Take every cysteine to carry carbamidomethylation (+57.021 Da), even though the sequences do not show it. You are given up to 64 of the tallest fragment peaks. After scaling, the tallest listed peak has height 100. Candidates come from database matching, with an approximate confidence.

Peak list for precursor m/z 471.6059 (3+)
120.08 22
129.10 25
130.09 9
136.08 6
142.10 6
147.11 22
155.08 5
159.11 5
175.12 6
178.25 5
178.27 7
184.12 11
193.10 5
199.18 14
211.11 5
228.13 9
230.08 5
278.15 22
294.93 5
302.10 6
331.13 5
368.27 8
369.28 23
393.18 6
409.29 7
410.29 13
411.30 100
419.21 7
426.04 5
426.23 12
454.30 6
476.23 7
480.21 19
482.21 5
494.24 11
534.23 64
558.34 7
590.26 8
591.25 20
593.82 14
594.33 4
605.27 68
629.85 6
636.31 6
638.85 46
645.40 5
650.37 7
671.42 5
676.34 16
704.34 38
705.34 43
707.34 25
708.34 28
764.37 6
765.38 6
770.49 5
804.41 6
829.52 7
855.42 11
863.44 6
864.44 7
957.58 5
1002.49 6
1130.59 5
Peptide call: IINDGAAILKQEK
Probability: 0.90
Molecular formula: C62H109N17O20
Precursor error: -5.4 ppm
Cleavages seen: 6 of 12
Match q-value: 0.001
From protein: Serine/threonine-protein phosphatase 2B catalytic subunit gamma isoform (Ppp3cc, P48455)
Peak identities: y1-H2O = 129.10 | y1-NH3 = 130.09 | y1 = 147.11 | a2 = 199.18 | y11^2 = 593.82 | y5 = 645.40 | y12^2 = 650.37 | y7 = 829.52 | y9 = 957.58

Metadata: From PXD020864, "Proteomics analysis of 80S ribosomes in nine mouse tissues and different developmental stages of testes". The specimen is from Mus musculus. The peptides come from proteins digested with trypsin. Instrument: Orbitrap Fusion Lumos (fragmentation by HCD).